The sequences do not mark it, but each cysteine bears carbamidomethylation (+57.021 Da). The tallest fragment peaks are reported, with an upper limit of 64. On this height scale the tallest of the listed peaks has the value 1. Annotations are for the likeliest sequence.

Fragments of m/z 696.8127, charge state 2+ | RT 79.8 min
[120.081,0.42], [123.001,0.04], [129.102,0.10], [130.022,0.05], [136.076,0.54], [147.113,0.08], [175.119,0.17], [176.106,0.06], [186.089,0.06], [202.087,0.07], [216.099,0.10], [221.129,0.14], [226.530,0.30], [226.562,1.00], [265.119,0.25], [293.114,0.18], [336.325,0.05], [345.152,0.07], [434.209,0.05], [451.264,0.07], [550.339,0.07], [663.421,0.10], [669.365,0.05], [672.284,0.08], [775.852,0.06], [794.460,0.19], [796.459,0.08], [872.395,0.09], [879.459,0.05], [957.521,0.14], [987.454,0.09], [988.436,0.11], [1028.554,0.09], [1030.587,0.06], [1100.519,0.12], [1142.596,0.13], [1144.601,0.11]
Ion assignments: [(120.081, "imm(F)"), (129.102, "y1-H2O"), (136.076, "imm(Y)"), (147.113, "y1"), (265.119, "a2"), (293.114, "b2"), (672.284, "y5"), (872.395, "y7"), (1100.519, "y9")]
Call: YELDSLCSFMK
P(correct): 90%
Other candidates: none in contention
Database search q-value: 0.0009; Precursor neutral mass: 1391.611 Da; Order not fixed by the main ion series: Y1-E2, L3-D4, S5-L6, C7-M10
Apparently also in the isolation window: FTNAYMLVYIR (2+), giving y1 175.119, y3 451.264, y5 663.421, y6 794.460, y7 957.521, y8 1028.554, y9 1142.596

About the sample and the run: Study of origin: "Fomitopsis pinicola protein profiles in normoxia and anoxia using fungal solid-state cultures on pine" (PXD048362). The sample was taken from Fomitopsis pinicola. The sample was digested using trypsin. Mass spectrometer used: Orbitrap Exploris 480.